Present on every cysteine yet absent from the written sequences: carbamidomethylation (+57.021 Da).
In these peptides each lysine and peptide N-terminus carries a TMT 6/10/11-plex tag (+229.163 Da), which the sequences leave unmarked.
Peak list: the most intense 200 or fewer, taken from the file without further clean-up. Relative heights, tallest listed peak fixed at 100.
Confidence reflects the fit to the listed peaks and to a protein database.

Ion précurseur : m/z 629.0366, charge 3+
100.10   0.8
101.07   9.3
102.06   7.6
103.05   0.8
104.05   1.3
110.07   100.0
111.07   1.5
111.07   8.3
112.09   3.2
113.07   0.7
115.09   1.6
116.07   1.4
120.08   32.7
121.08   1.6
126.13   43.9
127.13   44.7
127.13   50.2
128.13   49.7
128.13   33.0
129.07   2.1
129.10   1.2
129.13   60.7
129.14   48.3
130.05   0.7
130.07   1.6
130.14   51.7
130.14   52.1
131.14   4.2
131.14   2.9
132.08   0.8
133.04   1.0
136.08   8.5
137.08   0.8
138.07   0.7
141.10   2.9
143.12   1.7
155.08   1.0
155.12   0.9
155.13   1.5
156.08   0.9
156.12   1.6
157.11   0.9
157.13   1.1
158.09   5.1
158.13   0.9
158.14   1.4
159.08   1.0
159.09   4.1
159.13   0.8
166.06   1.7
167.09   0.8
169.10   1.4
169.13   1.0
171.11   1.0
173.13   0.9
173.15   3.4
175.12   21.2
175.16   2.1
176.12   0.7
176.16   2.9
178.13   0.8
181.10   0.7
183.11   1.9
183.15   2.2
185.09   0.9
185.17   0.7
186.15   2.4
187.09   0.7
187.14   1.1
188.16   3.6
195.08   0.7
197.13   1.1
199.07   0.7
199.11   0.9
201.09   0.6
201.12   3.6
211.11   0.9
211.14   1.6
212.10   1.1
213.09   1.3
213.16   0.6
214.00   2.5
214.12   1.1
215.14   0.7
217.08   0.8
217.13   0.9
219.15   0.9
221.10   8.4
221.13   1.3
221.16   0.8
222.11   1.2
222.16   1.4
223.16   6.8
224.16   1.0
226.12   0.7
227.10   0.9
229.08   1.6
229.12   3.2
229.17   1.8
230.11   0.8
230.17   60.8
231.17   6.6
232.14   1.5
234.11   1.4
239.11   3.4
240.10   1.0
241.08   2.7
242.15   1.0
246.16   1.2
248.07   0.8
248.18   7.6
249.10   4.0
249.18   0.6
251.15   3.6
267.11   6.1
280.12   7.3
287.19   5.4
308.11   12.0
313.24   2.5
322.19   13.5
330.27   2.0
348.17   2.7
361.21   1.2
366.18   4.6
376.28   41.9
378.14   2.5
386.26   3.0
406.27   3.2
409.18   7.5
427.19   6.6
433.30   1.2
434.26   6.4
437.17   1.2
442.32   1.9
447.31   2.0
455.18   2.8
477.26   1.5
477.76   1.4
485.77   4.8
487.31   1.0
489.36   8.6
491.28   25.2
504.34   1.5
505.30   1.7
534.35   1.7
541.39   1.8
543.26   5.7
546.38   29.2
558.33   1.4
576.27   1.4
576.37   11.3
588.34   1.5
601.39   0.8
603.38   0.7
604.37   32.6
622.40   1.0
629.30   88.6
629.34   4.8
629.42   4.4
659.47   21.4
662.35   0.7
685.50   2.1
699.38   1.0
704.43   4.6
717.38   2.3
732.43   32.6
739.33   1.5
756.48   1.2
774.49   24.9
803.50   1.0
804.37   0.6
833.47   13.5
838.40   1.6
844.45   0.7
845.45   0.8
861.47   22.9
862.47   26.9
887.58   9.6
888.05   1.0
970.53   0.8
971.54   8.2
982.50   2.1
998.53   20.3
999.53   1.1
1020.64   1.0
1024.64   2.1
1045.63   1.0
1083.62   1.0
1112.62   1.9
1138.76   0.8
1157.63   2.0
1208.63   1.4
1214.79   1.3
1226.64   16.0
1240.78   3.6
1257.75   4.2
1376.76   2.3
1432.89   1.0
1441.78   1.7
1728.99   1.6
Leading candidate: GFGIQEHIDLGIK
ID confidence: confident
Elemental formula: C81[13C]8H143N19[15N]2O23 | Calculated monoisotopic mass: 1884.0875 Da | Share of listed intensity explained: 71% | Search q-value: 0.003 | Taxon: Homo sapiens | Residues whose order the peaks leave open: none
Assigned peaks:
110.07  Imm-H
230.17  cleaved tag
129.13  tag reporter
130.14  tag reporter
130.14  tag reporter
127.13  tag reporter
128.13  tag reporter
129.14  tag reporter
127.13  tag reporter
126.13  tag reporter
376.28  y1
128.13  tag reporter
120.08  Imm-F
604.37  b4
732.43  b5
546.38  y3
491.28  b3
774.49  y5
861.47  b6
659.47  y4
998.53  b7
1226.64  b9
833.47  a6
576.37  a4
887.58  y6
101.07  Imm-Q
489.36  y2
111.07  Imm-H M+1
102.06  Imm-E
223.16  int(HI-CO)
231.17  cleaved tag M+1
434.26  b2
267.11  int(EH)
287.19  b1
704.43  a5
366.18  int(HID)
131.14  tag reporter
249.10  int(EH-H2O)
201.12  int(ID-CO)
251.15  int(HI)
239.11  int(EH-CO)
229.12  int(ID)
406.27  a2
131.14  tag reporter
1024.64  y7
143.12  int(GI-CO)
121.08  Imm-F M+1
1208.63  b9-H2O
756.48  y5-H2O
999.53  b7 M+1
224.16  int(HI-CO) M+1
171.11  int(GI)
242.15  int(IQ)
970.53  a7
844.45  b6-NH3

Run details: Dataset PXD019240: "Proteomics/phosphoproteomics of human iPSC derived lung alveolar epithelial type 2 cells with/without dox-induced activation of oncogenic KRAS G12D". The sample material stems from Homo sapiens. Recorded for this sample: strain: iPSC line with NKX2-1 GFP and SFTPC tdTomato reporters; material: iPSC-derived alveolar epithelial type 2 cells; genotype: doxycycline-inducible KRAS G12D in AAVS1; extract: whole proteome; tmt mix: doxycycline vs vehicle. The enzyme used for digestion was trypsin. Recorded on Q Exactive HF-X. Fragment peaks have been charge-reduced to 1+ wherever their charge could be determined.